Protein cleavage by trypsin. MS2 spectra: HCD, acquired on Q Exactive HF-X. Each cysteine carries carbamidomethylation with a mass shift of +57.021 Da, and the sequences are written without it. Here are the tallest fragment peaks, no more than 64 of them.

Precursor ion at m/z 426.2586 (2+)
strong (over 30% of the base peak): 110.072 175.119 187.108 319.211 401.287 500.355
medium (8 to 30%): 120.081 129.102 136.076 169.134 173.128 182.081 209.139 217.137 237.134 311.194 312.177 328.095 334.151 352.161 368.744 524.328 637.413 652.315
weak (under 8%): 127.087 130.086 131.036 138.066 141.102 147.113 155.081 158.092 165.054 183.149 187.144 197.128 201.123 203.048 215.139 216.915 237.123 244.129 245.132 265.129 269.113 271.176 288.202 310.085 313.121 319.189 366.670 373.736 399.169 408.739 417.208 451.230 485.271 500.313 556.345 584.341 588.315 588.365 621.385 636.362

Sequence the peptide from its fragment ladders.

Precursor: m/z 426.2586; charge: 2+; neutral mass: 850.503 Da.

The y series goes from the C-terminus, and its starting value is water plus a proton (19.018):
y1 175.119: +156.101 = R
y2 288.202: +113.083 = L/I
y3 401.287: +113.085 = L/I
y4 500.355: +99.068 = V
y5 637.413: +137.058 = H
From: last y ion; to: whole peptide (MH+); difference: 214.10 = possibly D + V

b series, reading in from the N-terminus, initial value a proton (1.007):
b ion 352.161: +351.154 = a gap, not read here
b ion 451.230: +99.069 = V
Subtract the last b ion from the whole peptide (MH+, less water): 382.27 = a gap, not read here

These singly charged ions give only part of the sequence: <214.10>HVLLR. Each L may be isoleucine.

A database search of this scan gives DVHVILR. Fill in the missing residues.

214.10 Da is DV, whose residues add up to 214.095.
The whole peptide comes to 850.502 Da, against 850.503 measured.

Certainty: almost certain
Peaks accounted for: 175.119 y1+, 288.202 y2+, 401.287 y3+, 500.355 y4+, 637.413 y5+, 319.211 y5++, 368.744 y6++, 352.161 b3+, 451.230 b4+, 158.092 y1-NH3+, 271.176 y2-NH3+, 334.151 b3-H2O+, 187.108 a2+, 209.139 int. VH-CO, 237.134 int. VH, 110.072 imm(H)